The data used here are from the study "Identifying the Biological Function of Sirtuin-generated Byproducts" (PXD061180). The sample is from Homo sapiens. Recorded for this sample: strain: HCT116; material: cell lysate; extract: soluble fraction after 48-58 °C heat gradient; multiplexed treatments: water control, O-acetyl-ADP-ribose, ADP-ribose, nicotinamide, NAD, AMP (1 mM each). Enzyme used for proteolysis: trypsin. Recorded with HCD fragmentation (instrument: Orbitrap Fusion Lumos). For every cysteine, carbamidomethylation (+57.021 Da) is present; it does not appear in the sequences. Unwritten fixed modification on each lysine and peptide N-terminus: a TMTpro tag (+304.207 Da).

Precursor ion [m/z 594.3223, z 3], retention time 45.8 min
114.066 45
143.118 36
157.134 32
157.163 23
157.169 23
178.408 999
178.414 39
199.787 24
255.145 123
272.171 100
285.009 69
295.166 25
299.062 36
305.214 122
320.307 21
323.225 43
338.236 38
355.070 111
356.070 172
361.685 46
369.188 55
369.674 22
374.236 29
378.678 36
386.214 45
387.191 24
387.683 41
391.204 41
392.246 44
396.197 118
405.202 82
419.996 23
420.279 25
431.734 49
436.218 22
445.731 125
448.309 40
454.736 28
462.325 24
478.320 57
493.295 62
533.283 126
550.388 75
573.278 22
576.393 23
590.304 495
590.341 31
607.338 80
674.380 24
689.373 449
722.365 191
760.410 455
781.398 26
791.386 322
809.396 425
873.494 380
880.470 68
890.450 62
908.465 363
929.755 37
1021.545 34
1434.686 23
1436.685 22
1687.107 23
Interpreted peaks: 590.304 y5; 760.410 y7; 689.373 y6; 809.396 b5; 873.494 y8; 908.465 b6; 791.386 b5-18; 722.365 b4; 533.283 y4; 255.145 y2-17; 305.214 intact tag; 272.171 y2; 607.338 b3; 880.470 a6; 890.450 b6-18; 493.295 b2; 369.188 y3-17; 386.214 y3; 392.246 b1; 1021.545 b7; 781.398 a5; 573.278 y5-17
Peptide call: STNDSVLAVGFNPR, 99%
Formula: C71[13C]7H126N20[15N]2O25; Precursor mass error: +0.6 ppm; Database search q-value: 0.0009; Measured neutral mass: 1779.945 Da; Residues the ladder does not order: P13-R14